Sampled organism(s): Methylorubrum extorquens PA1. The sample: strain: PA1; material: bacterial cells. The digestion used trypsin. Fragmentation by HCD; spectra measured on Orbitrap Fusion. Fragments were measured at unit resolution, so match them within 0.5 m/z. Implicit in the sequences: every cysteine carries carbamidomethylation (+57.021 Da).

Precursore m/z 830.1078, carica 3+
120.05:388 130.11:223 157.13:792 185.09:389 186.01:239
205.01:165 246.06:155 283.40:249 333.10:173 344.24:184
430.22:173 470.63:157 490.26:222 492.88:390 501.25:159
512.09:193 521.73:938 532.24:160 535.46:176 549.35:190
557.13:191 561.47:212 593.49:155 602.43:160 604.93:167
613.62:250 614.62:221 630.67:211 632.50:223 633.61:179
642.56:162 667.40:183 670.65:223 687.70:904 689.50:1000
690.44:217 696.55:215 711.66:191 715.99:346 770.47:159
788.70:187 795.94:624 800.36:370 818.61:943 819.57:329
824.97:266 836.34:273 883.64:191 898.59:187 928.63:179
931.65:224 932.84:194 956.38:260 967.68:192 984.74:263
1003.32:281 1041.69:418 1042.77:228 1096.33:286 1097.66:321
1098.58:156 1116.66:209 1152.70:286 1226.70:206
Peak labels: {"y2 +VK": 246.06, "y5 +TDV": 561.47, "y7 +GA": 689.50, "y8 +E": 818.61, "y9 +I": 931.65, "y11 +GQ": 1116.66, "y13++ +QF": 696.55, "y18++": 1003.32, "y20++ +DA": 1096.33, "y21++ +L": 1152.70, "b2 +AI": 185.09, "b8": 883.64, "b9 +T": 984.74, "b9++": 492.88, "b10 +I": 1097.66, "b10++": 549.35, "b11++ +Q": 613.62, "b15++": 836.34, "y1-NH3": 130.11, "b9-NH3": 967.68, "b14-H2O++": 770.47, "a2": 157.13, "y6 or y12++": 632.50, "imm(F)": 120.05, "y7 isotope": 690.44, "y8 isotope": 819.57, "b10 isotope": 1098.58}
Assignment: AILDAQRDTIQFGQIEGATDVVK (prob. 0.99)
PTMs: none
Formula: C108H178N30O37
Theoretical neutral mass: 2487.2969 Da
Error: +1.9 ppm
Explained intensity: 48%
Cleavages seen: 13 of 22
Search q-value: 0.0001
Observed mass: 2487.302 Da
Residues whose order the peaks leave open: A1-I2, D4-A5, Q6-D8, G13-Q14, G17-A18, T19-V21, V22-K23